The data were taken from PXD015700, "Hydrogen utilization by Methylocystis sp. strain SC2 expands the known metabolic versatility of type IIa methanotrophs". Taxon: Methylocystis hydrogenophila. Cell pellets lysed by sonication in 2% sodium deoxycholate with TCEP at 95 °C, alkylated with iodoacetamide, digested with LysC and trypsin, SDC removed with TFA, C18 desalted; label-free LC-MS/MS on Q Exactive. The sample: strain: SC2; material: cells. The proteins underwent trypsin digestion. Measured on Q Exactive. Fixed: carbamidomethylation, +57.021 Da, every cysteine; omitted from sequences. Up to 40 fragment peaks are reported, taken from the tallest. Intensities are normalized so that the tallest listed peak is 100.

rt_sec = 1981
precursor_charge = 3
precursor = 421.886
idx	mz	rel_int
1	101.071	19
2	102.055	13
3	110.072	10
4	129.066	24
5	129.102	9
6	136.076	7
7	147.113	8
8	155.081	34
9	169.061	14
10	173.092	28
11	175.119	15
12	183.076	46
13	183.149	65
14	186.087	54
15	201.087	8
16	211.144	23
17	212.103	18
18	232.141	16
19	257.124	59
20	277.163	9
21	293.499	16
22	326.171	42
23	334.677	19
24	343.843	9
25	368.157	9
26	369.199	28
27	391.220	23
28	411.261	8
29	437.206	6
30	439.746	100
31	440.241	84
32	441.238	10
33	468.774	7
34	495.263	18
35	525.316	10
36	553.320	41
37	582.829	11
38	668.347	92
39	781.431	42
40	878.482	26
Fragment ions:
  439.746 y8^2+
  668.347 y6
  440.241 y4
  183.149 int PL-CO
  257.124 int AGQ
  186.087 int GQ
  183.076 b2-H2O
  781.431 y7
  326.171 int PLD
  553.320 y5
  369.199 y3
  173.092 a2
  878.482 y8
  129.066 int AG
  211.144 int PL
  391.220 y7^2+
  101.071 Q immonium
  334.677 y6^2+
  495.263 y9-NH3^2+
  232.141 y2
  175.119 y1
  102.055 a1
  110.072 H immonium
  277.163 y5^2+
  368.157 b4-H2O
  201.087 b2
Best match: EAGQPLDIAHGR
Probability: 0.99
PTMs: none | Formula: C53H86N18O18 | Theoretical neutral mass: 1262.6367 Da | Share of listed intensity explained: 85% | Cleavages seen: 9 of 11 | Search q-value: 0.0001 | Protein: Cell division coordinator CpoB (ybgF, A0A3G8M3X0) | Neutral mass: 1262.636 Da